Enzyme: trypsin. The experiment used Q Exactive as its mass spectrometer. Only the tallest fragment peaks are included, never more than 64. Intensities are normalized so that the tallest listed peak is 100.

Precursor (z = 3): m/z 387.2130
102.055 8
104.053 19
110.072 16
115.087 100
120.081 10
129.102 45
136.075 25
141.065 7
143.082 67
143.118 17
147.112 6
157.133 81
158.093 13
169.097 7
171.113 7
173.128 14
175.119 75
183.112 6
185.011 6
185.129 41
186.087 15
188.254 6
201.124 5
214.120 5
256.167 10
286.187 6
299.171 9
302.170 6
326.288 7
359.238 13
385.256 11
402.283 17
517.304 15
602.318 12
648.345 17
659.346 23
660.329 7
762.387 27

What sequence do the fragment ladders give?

The precursor sits at m/z 387.2130 with charge 3+, so the neutral mass is 1158.617 Da.

y fragments, read from the C-terminus, starting with one water and one proton (19.018):
y1 175.119: +156.101 = R
y3 402.283: +227.164 = a mass that would fit K + V
y4 517.304: +115.021 = D
y5 648.345: +131.041 = M
y6 762.387: +114.042 = N
From the last y ion to the intact peptide (MH+): 397.24 = unidentified residues

For the b series, read from the N-terminus and start from a proton (1.007):
b2 143.082: +142.075 = maybe A + A
b3 214.120: +71.038 = A

b 214.120 plus y 762.387 differs from the neutral mass plus two protons by 184.12 = a mass that would fit A + L/I

Sequence with mass gaps: (142.075 Da)A(184.12 Da)NMD(227.164 Da)R.

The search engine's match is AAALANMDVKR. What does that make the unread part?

Gap 142.075 -> AA (142.074)
Gap 184.12 -> LA (184.121)
Gap 227.164 -> VK (227.163)
The whole peptide comes to 1158.618 Da, against 1158.617 measured.

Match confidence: 0.99
Peak assignments: y1 +R (175.119), y3 +VK (402.283), y4 +D (517.304), y5 +M (648.345), y6 +N (762.387), b2 +AA (143.082), b3 +A (214.120), y1-NH3 (158.093), y2-NH3 (286.187), y3-NH3 (385.256), a2 (115.087), AL-CO internal (157.133), AL internal (185.129), AN internal (186.087), AAL internal (256.167), LAN internal (299.171), imm M (104.053)